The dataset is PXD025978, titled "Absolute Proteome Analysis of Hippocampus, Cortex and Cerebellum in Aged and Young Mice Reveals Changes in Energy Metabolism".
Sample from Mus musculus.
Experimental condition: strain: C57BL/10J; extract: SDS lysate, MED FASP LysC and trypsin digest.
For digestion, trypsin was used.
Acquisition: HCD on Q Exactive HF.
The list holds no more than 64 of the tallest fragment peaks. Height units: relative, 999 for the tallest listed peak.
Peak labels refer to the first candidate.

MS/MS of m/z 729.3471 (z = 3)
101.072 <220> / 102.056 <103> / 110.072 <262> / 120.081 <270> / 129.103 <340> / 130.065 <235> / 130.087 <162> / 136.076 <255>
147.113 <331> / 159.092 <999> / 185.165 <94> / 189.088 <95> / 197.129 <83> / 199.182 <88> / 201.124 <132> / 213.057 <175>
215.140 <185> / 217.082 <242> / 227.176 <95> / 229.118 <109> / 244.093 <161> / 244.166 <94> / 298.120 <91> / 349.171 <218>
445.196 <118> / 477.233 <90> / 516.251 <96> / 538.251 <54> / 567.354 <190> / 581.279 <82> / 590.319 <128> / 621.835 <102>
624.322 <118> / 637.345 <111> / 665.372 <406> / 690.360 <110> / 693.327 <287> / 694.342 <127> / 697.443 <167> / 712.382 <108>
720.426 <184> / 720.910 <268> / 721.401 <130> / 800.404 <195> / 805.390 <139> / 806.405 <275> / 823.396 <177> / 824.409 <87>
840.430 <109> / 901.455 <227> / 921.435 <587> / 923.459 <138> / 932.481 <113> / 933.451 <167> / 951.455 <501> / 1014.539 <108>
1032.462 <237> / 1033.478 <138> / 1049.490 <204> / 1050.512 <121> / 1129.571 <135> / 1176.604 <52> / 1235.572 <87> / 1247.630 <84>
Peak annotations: 147.113 = y(1)+, 349.171 = y(3)+, 477.233 = y(4)+, 590.319 = y(5)+, 693.327 = y(6)+, 806.405 = y(7)+, 921.435 = y(8)+, 1049.490 = y(9)+, 1235.572 = y(10)+, 823.396 = b(7)+, 951.455 = b(8)+, 129.103 = y(1)-H2O+, 130.087 = y(1)-NH3+, 1032.462 = y(9)-NH3+, 516.251 = y(9)-H2O++, 690.360 = b(6)-H2O+, 805.390 = b(7)-H2O+, 933.451 = b(8)-H2O+, 102.056 = a(1)+, 215.140 = a(2)+, 923.459 = a(8)+, 201.124 = int. DL-CO, 229.118 = int. DL, 244.093 = int. DQ, 101.072 = immonium Q, 110.072 = immonium H, 159.092 = immonium W
Suggested sequence: EITHLNDQWQDLCLQSDK
Chance of being right: 99%
Modified residues: none | Formula: C93H144N26O33S | Precursor error: +3.9 ppm | Matched intensity: 55% | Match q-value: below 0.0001 | Protein: Nesprin-1 (Syne1, Q6ZWR6) | Protein positions: 4208-4225 | Protein's organism: Mus musculus